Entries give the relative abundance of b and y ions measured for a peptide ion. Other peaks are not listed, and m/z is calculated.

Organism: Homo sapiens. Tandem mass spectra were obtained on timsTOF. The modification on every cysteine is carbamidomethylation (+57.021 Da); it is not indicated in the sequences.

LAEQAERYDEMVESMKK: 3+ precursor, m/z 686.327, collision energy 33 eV
(275.208, 0.222)[y2] (314.171, 0.083)[b3] (361.199, 0.348)[y6++] (399.709, 0.588)[b7++] (406.248, 0.191)[y3]
(426.720, 0.471)[y7++] (442.230, 0.388)[b4] (493.280, 0.231)[y4] (513.267, 0.175)[b5] (603.275, 0.295)[b10++]
(622.323, 0.480)[y5] (630.286, 0.535)[y10++] (642.309, 0.154)[b6] (708.336, 0.098)[y11++] (721.391, 0.422)[y6]
(772.858, 0.200)[y12++] (782.851, 0.237)[b13++] (798.410, 0.231)[b7] (808.376, 0.461)[y13++] (852.432, 0.089)[y7]
(872.406, 0.378)[y14++] (936.927, 1.000)[y15++] (972.445, 0.375)[y16++] (981.474, 0.228)[y8] (1205.543, 0.135)[b10]
(1336.584, 0.157)[b11]

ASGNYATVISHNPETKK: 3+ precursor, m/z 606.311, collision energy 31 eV
(216.098, 0.074)[b3] (275.208, 0.158)[y2] (330.141, 0.222)[b4] (376.255, 0.151)[y3] (427.230, 0.118)[y7++]
(470.746, 0.217)[y8++] (493.204, 0.138)[b5] (527.288, 0.287)[y9++] (576.822, 0.280)[y10++] (602.351, 0.200)[y5]
(608.291, 0.129)[b12++] (627.346, 0.747)[y11++] (662.865, 0.849)[y12++] (665.289, 0.071)[b7] (716.394, 0.132)[y6]
(744.396, 0.422)[y13++] (764.357, 0.167)[b8] (801.418, 0.333)[y14++] (829.928, 1.000)[y15++] (835.910, 0.206)[b16++]
(853.453, 0.222)[y7] (873.444, 0.707)[y16++] (940.485, 0.182)[y8] (1053.569, 0.235)[y9] (1152.637, 0.053)[y10]
(1253.685, 0.076)[y11]

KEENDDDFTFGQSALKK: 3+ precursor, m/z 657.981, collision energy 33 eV
(388.292, 0.208)[y3] (497.193, 1.000)[b8++] (501.230, 0.619)[b4] (649.762, 0.196)[b11++] (674.420, 0.649)[y6]
(731.441, 0.292)[y7] (846.311, 0.310)[b7] (878.509, 0.214)[y8] (993.380, 0.333)[b8]

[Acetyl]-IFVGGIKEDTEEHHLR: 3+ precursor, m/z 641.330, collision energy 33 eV
(288.203, 0.294)[y2] (303.170, 0.244)[b2] (402.239, 0.351)[b3] (425.262, 0.328)[y3] (459.260, 0.261)[b4]
(516.282, 0.154)[b5] (518.744, 0.301)[y8++] (551.793, 0.308)[b10++] (562.321, 0.244)[y4] (647.313, 0.458)[y10++]
(691.363, 0.174)[y5] (703.855, 0.174)[y11++] (760.876, 1.000)[y13++] (810.410, 0.468)[y14++] (820.406, 0.194)[y6]
(883.945, 0.381)[y15++] (921.454, 0.097)[y7] (1036.481, 0.237)[y8] (1165.523, 0.187)[y9] (1231.620, 0.314)[b11]

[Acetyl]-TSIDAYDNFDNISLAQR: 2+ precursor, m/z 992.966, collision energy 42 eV
(231.098, 0.593)[b2] (303.178, 0.637)[y2] (344.182, 0.882)[b3] (374.215, 0.642)[y3] (459.209, 1.000)[b4]
(487.299, 0.397)[y4] (530.246, 0.907)[b5] (574.331, 0.765)[y5] (687.415, 0.681)[y6] (693.309, 0.657)[b6]
(801.458, 0.877)[y7] (808.336, 0.157)[b7] (916.485, 0.363)[y8] (922.379, 0.520)[b8] (1063.553, 0.377)[y9]
(1069.447, 0.368)[b9] (1177.596, 0.265)[y10] (1292.623, 0.250)[y11] (1411.601, 0.206)[b12] (1455.686, 0.255)[y12]
(1526.723, 0.225)[y13] (1641.750, 0.451)[y14] (1682.754, 0.348)[b15]

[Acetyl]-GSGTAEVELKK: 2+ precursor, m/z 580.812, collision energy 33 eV
(244.093, 0.392)[b3] (275.208, 0.853)[y2] (345.140, 0.552)[b4] (388.292, 0.727)[y3] (416.178, 0.720)[b5]
(517.334, 0.539)[y4] (545.220, 0.280)[b6] (616.403, 0.615)[y5] (644.289, 0.441)[b7] (745.445, 0.378)[y6]
(773.331, 0.699)[b8] (816.483, 0.587)[y7] (886.415, 1.000)[b9] (917.530, 0.259)[y8] (974.552, 0.231)[y9]
(1014.510, 0.434)[b10] (1061.584, 0.203)[y10]

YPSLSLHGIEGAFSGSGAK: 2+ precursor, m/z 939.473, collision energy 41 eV
(348.155, 1.000)[b3] (362.203, 0.722)[y4] (548.271, 0.722)[b5] (661.356, 0.444)[b6] (798.414, 0.306)[b7]
(855.436, 0.676)[b8] (968.520, 0.574)[b9] (1023.511, 0.621)[y11] (1080.532, 0.815)[y12] (1097.563, 0.565)[b10]
(1217.591, 0.481)[y13] (1225.621, 0.306)[b12]

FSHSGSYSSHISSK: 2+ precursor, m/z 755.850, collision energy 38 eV
(321.177, 0.697)[y3] (372.167, 1.000)[b3] (434.261, 0.943)[y4] (459.199, 0.691)[b4] (516.220, 0.594)[b5]
(571.320, 0.680)[y5] (603.252, 0.297)[b6] (658.352, 0.577)[y6] (745.384, 0.263)[y7] (766.315, 0.280)[b7]
(853.348, 0.463)[b8] (908.447, 0.280)[y8] (940.380, 0.389)[b9] (995.479, 0.211)[y9] (1052.501, 0.274)[y10]
(1077.438, 0.371)[b10] (1139.533, 0.332)[y11] (1190.522, 0.400)[b11] (1276.592, 0.332)[y12] (1277.555, 0.457)[b12]
(1363.624, 0.297)[y13] (1364.587, 0.206)[b13]

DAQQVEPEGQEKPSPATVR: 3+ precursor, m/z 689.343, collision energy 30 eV
(315.130, 0.357)[b3] (428.256, 0.318)[y8++] (443.188, 0.178)[b4] (542.257, 0.367)[b5] (543.325, 0.228)[y5]
(585.317, 0.234)[y11++] (649.839, 0.207)[y12++] (670.310, 0.357)[b12++] (671.299, 0.218)[b6] (698.365, 0.632)[y13++]
(727.410, 0.323)[y7] (762.886, 0.643)[y14++] (812.420, 0.496)[y15++] (855.505, 0.262)[y8] (876.450, 1.000)[y16++]
(946.455, 0.121)[b18++] (984.547, 0.102)[y9] (1112.606, 0.163)[y10] (1169.627, 0.081)[y11]

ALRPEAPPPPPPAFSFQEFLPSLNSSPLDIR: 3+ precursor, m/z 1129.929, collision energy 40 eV
(288.203, 0.190)[y2] (341.230, 0.397)[b3] (403.230, 0.215)[y3] (465.264, 0.496)[b9++] (513.790, 0.438)[b10++]
(562.317, 0.632)[b11++] (599.825, 0.463)[y11++] (613.367, 0.306)[y5] (638.362, 0.302)[b6] (646.362, 0.380)[b13++]
(656.367, 0.215)[y12++] (700.399, 0.149)[y6] (719.896, 0.236)[b14++] (735.415, 0.103)[b7] (763.412, 0.248)[b15++]
(787.431, 0.174)[y7] (794.422, 0.542)[y14++] (858.452, 0.190)[y15++] (900.975, 0.306)[b17++] (901.474, 0.273)[y8]
(929.520, 0.285)[b9] (965.497, 0.413)[b18++] (975.502, 0.517)[y17++] (1026.573, 0.128)[b10] (1039.031, 0.673)[b19++]
(1049.036, 0.178)[y18++] (1095.573, 1.000)[b20++] (1101.590, 0.372)[y10] (1123.626, 0.248)[b11] (1133.081, 0.273)[y20++]
(1144.099, 0.397)[b21++] (1181.608, 0.203)[y21++] (1187.615, 0.570)[b22++] (1198.643, 0.657)[y11] (1230.134, 0.174)[y22++]
(1244.157, 0.355)[b23++] (1278.660, 0.537)[y23++] (1301.179, 0.318)[b24++] (1311.727, 0.190)[y12] (1327.187, 0.227)[y24++]
(1344.695, 0.161)[b25++] (1375.713, 0.277)[y25++] (1388.211, 0.157)[b26++] (1438.784, 0.132)[b14] (1458.795, 0.264)[y13]
(1493.279, 0.260)[b28++] (1587.838, 0.112)[y14]